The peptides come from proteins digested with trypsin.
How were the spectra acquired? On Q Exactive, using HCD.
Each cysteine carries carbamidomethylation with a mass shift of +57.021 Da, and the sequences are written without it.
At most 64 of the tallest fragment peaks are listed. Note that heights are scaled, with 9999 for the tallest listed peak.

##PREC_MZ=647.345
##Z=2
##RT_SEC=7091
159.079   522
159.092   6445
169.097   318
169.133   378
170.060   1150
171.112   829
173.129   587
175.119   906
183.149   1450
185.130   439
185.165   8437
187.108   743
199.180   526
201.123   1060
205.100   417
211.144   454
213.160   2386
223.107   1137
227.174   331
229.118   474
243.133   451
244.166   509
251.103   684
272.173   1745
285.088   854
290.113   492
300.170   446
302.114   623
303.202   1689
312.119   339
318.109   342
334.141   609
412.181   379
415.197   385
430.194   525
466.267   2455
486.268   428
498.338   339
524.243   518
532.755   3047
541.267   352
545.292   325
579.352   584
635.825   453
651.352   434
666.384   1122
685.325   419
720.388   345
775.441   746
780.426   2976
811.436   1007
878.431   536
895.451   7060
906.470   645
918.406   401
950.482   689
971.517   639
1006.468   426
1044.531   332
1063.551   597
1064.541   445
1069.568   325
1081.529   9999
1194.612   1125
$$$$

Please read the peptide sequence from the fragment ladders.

Charge 2+ and m/z 647.345 put the neutral mass of the precursor at 1292.675 Da.

y-ion series, C-terminus onward, starting at 19.018 (water plus a proton):
y(n) 303.202: +284.184 = a gap consistent with K + R
y(n) 466.267: +163.065 = Y
y(n) 579.352: +113.085 = L/I
y(n) 666.384: +87.032 = S
y(n) 780.426: +114.042 = N
y(n) 895.451: +115.025 = D
y(n) 1081.529: +186.078 = W
y(n) 1194.612: +113.083 = L/I
Last y -> MH+ (whole peptide): 99.07 = V

What the steps support is VLWDNSLY(284.184 Da); they leave the rest open. I and L are not distinguished.

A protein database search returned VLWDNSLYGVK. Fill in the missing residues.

Gap 284.184 -> GVK (284.185)
Total: 1292.676 Da calculated, 1292.675 Da from the precursor.

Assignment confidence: very strong
Ions assigned:
1081.529 y9
185.165 a2
895.451 y8
159.092 imm W
532.755 y9-NH3 2+
780.426 y7
466.267 y4
213.160 b2
272.173 int LW-CO
303.202 y3
1194.612 y10
666.384 y6
201.123 int SL
302.114 int WD
173.129 int SL-CO
579.352 y5
878.431 y8-NH3
430.194 int DNSL
300.170 int LW
415.197 int LWD
541.267 y9 2+